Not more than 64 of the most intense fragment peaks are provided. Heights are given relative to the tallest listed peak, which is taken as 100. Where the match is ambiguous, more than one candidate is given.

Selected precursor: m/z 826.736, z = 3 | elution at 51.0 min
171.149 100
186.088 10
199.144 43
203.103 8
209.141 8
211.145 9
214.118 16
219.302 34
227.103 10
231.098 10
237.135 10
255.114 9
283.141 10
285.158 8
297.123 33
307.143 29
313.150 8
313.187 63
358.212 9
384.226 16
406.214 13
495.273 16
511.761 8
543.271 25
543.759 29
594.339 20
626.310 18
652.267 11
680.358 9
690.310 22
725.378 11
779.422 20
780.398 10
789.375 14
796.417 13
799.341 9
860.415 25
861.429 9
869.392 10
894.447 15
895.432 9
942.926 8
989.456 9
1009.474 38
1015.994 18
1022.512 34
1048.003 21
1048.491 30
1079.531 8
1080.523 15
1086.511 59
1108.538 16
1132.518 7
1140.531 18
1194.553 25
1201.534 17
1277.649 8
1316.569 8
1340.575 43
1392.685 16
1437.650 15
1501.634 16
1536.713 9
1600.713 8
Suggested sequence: VVNAPIFHVNADDPEAVM(ox)HVC(cam)K
Assignment confidence: 0.99
Lower-ranked matches: n/a
Modified residues: oxidation on M18 and carbamidomethylation on C21
Calculated monoisotopic mass: 2477.1832 Da
Intensity explained: 70%
Bond coverage: 17 of 21
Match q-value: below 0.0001
Taxon: Drosophila melanogaster
Observed mass: 2477.186 Da
Order not shown by the fragments: P5-I6, N10-A11, C21-K22
Assignments: {"307.14": "y2", "406.21": "y3", "543.27": "y4", "690.31": "y5", "789.38": "y6", "860.42": "y7", "989.46": "y8", "1086.51": "y9", "543.76": "y9++", "1201.53": "y10", "1316.57": "y11", "1501.63": "y13", "1600.71": "y14", "869.39": "y15++", "942.93": "y16++", "1048.00": "y18++", "1140.53": "y20++", "199.14": "b2", "313.19": "b3", "384.23": "b4", "1277.65": "b12", "1392.69": "b13", "626.31": "y5-CH4SO", "725.38": "y6-CH4SO", "796.42": "y7-CH4SO", "1022.51": "y9-CH4SO", "511.76": "y9-CH4SO++", "1437.65": "y13-CH4SO", "1536.71": "y14-CH4SO", "1015.99": "y18-CH4SO++", "1108.54": "y20-CH4SO++", "171.15": "a2", "186.09": "NA internal", "209.14": "HV-CO internal", "211.15": "PI internal", "214.12": "VN internal", "227.10": "PE internal", "237.14": "HV internal", "283.14": "NAP internal", "285.16": "VNA internal", "358.21": "PIF internal", "495.27": "PIFH internal", "594.34": "PIFHV internal"}

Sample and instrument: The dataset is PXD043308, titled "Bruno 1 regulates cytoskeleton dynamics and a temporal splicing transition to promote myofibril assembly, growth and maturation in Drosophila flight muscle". The sample comes from Drosophila melanogaster. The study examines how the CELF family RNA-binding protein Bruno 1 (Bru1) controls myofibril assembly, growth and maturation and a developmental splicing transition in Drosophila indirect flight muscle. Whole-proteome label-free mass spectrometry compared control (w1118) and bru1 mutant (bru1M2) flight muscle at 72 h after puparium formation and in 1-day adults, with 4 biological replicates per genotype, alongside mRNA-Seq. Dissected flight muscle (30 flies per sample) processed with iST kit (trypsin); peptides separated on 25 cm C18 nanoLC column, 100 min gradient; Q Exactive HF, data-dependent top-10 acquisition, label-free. Recorded for this sample: material: flight muscle. Digested with trypsin. Measured on Q Exactive HF (HCD).